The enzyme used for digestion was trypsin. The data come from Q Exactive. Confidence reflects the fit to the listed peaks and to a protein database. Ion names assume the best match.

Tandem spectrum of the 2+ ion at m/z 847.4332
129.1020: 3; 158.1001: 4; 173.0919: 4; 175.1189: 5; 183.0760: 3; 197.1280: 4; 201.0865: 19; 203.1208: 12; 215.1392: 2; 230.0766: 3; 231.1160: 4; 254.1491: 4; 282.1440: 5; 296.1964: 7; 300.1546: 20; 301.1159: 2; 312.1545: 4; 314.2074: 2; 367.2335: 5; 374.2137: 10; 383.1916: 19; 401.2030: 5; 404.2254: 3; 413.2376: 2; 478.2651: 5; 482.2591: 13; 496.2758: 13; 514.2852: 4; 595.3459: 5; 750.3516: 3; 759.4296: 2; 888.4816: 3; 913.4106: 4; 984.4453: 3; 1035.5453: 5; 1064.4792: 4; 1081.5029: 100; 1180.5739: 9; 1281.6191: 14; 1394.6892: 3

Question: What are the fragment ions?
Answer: {"173.0919": "a2", "175.1189": "y1", "183.0760": "b2-H2O", "197.1280": "int VP", "201.0865": "b2", "215.1392": "int IT", "230.0766": "int ND", "282.1440": "b3-H2O", "296.1964": "int VIT-H2O", "300.1546": "b3", "301.1159": "int NDA", "314.2074": "int VIT", "374.2137": "y3", "413.2376": "b4", "496.2758": "b5-H2O", "514.2852": "b5", "595.3459": "b6-H2O", "750.3516": "y6", "913.4106": "y7", "984.4453": "y8", "1064.4792": "y9-NH3", "1081.5029": "y9", "1180.5739": "y10", "1281.6191": "y11"}

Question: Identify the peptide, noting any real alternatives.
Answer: EAVITVPAYFNDAQR, probability 99%
Likely interfering peptide: MVNDAEANSEADQKFEELIQTR (3+), giving b2 231.1160, y3 404.2254, y6 759.4296, y7 888.4816, y8 1035.5453